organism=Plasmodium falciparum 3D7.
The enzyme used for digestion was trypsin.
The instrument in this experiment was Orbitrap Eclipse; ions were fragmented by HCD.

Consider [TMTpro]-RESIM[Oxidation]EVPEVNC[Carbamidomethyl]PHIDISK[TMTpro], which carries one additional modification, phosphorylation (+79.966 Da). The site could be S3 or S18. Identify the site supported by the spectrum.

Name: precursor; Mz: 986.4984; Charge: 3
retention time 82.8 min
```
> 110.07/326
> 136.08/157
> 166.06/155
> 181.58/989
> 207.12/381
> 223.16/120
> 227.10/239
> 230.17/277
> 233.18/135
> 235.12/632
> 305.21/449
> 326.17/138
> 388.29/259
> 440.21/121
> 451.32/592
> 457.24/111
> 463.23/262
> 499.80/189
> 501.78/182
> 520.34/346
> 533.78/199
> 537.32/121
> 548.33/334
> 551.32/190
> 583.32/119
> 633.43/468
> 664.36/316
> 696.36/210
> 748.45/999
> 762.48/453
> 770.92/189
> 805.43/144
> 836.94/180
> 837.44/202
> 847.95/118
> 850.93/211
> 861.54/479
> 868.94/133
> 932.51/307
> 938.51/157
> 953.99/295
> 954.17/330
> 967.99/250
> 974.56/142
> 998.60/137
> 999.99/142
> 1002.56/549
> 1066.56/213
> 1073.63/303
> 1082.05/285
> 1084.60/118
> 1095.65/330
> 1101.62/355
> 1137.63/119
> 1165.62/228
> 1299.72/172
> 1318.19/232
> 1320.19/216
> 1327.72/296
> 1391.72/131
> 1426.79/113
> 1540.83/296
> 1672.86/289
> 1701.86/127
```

A modification at S18 accounts for b9++ at 696.36, b6 at 1066.56 and b7 at 1165.62, whereas one at S3 does not. The modification resides on S18; written in full, [TMTpro]-RESIM[Oxidation]EVPEVNC[Carbamidomethyl]PHIDIS[Phospho]K[TMTpro].

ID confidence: almost certain
Ions assigned: 748.45 = y4-H3PO4, 451.32 = y1, 1002.56 = b6-CH4SO, 861.54 = y5-H3PO4, 633.43 = y3-H3PO4, 305.21 = intact tag, 1101.62 = b7-CH4SO, 520.34 = y2-H3PO4, 548.33 = y7-H3PO4++, 1095.65 = y7-H3PO4, 110.07 = imm. H, 1327.72 = b9-CH4SO, 1540.83 = b11-CH4SO, 463.23 = internal PHID, 1165.62 = b7, 1066.56 = b6, 696.36 = b9++, 533.78 = b6++, 499.80 = y6-H3PO4++, 999.99 = b14++, 326.17 = internal EVP, 998.60 = y6-H3PO4, 1391.72 = b9, 440.21 = internal PEVN, 583.32 = b7++, 1137.63 = a7, 847.95 = y12-H3PO4++, 1426.79 = b10-CH4SO